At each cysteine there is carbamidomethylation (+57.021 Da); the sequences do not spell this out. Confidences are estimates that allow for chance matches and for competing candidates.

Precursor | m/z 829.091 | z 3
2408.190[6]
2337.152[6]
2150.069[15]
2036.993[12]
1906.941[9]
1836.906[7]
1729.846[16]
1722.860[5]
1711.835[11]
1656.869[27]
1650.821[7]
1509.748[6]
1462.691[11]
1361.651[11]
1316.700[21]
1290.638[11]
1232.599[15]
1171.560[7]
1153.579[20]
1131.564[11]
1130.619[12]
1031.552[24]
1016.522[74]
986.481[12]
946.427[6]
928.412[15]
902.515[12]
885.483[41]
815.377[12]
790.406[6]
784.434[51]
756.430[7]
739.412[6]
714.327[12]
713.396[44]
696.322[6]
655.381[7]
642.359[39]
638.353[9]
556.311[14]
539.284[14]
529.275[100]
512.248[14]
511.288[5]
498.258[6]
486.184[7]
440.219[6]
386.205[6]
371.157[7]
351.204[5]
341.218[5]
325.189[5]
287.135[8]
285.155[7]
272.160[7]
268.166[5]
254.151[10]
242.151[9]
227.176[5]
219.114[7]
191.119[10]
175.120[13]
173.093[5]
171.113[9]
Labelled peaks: b2 = 171.113 | TA internal = 173.093 | y1 = 175.120 | b3-H2O = 254.151 | PGL internal = 268.166 | b3 = 272.160 | ANV internal = 285.155 | y2-NH3 = 287.135 | b4-H2O = 325.189 | TANV internal = 386.205 | b5-NH3 = 440.219 | PGLTE internal = 498.258 | y4-NH3 = 512.248 | y4 = 529.275 | b6-NH3 = 539.284 | b6 = 556.311 | b7-NH3 = 638.353 | y5 = 642.359 | b7 = 655.381 | y6 = 713.396 | b8 = 756.430 | y7 = 784.434 | y8 = 885.483 | y9 = 1016.522 | y11 = 1232.599 | y12 = 1361.651 | y13 = 1462.691 | y16-H2O = 1711.835 | y16 = 1729.846
Candidate: GITANVVTPGLTETDMTAALPQER - 99%
Chemical formula: C105H177N29O38S
Explained intensity: 62%
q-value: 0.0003
Precursor neutral mass: 2484.251 Da

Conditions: The analysed material came from Streptomyces rimosus subsp. rimosus. Experimental condition: material: cells. For digestion, trypsin was used. Acquisition was done on Q Exactive HF. Multiply charged fragments may be listed at their singly charged m/z, since the data were charge-deconvoluted.